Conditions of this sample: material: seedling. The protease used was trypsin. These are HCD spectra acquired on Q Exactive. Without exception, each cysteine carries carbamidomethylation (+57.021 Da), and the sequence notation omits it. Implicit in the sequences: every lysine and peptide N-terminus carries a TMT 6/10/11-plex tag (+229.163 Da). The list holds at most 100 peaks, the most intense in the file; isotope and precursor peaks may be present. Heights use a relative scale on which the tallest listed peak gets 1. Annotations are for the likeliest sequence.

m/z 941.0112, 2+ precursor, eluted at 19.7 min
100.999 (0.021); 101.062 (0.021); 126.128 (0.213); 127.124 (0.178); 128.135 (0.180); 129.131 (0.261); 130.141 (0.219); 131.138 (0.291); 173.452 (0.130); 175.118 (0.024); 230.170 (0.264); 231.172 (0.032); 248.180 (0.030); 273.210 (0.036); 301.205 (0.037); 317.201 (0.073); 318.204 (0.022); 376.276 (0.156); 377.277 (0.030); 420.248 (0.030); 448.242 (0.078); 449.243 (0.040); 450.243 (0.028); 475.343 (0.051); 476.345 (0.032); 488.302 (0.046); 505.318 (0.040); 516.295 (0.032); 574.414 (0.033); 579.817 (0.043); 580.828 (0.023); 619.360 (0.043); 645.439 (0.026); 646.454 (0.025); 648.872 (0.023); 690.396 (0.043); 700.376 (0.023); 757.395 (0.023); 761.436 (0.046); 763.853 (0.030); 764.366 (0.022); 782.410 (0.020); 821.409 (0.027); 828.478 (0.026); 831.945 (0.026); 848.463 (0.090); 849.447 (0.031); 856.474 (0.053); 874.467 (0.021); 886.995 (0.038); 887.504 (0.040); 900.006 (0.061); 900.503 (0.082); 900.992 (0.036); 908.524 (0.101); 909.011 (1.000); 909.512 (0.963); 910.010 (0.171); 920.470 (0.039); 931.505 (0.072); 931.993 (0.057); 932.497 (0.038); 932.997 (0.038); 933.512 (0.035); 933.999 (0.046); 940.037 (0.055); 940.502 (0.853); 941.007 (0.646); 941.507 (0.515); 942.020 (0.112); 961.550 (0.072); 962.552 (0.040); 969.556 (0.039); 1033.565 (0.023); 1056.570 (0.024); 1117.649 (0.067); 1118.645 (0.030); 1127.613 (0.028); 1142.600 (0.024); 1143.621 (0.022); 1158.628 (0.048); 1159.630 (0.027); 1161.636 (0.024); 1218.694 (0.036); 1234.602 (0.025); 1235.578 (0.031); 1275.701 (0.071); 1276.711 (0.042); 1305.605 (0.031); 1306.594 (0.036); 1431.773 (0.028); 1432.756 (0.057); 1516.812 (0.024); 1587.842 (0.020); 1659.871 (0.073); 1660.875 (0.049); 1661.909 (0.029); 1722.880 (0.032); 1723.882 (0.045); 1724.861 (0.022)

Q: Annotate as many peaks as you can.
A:
909.011	parent-CH4SO 2+
909.512	parent-CH4SO 2+ 13C
941.007	parent 2+
941.507	parent 2+ 13C
131.138	reporter
230.170	cleaved tag
129.131	reporter
130.141	reporter
126.128	reporter
128.135	reporter
127.124	reporter
910.010	parent-CH4SO 2+ 13C2
376.276	y1
848.463	y6
961.550	y7
1117.649	y9
931.993	parent-H2O 2+
856.474	b8-CH4SO
488.302	a4
761.436	y5
690.396	y4
619.360	y3
505.318	y2
962.552	y7 13C
920.470	b8
969.556	b9-CH4SO
932.497	parent-H2O 2+ 13C
932.997	parent-H2O 2+ 13C2
301.205	b1
1218.694	y10
273.210	a1
231.172	cleaved tag 13C
516.295	b4
1118.645	y9 13C
377.277	y1 13C
821.409	b7
1516.812	y14-CH4SO
1033.565	b9
764.366	b6
782.410	y14-NH3 2+

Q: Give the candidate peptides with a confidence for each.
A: AGGTM[+15.9949]TGVLSAANEK [near certain]

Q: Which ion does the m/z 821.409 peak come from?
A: Ion b7 is the peak at m/z 821.409: the first 7 residues (AGGTMTG), charge 1+.

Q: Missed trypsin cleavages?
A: Missed sites: 0.

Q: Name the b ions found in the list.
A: b1, b4, b6, b7, b8 and b9.